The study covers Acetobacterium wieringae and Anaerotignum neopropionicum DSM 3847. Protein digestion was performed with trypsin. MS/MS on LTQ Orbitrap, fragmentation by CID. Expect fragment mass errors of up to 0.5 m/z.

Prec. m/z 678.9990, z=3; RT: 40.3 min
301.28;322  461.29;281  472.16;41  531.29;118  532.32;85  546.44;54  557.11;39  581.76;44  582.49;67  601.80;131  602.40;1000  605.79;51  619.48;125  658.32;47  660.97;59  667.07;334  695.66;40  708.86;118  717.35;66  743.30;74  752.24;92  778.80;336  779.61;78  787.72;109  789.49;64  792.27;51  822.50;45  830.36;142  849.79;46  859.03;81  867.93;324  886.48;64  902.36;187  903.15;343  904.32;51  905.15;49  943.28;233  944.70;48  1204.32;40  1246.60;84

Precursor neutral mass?
Evaluating 3 × (m/z − 1.00728) gives 2033.975 Da.

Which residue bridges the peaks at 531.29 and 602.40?
The gap equals 71.11 and corresponds to alanine (A), which has a residue mass of 71.04.

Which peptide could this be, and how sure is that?
M[Oxidation]AQAIADILSTDLGSAC[Carbamidomethyl]PGK 99%

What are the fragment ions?
602.40 b6 | 778.80 b16-18^2 | 867.93 b17^2 | 301.28 y3 | 461.29 y4 | 830.36 b8 | 619.48 y6 | 531.29 b5 | 787.72 b16^2 | 532.32 y5 | 1246.60 b12 | 859.03 b17-18^2 | 717.35 b7 | 886.48 y9-18 | 789.49 y8 | 944.70 y19^2 | 658.32 y7-18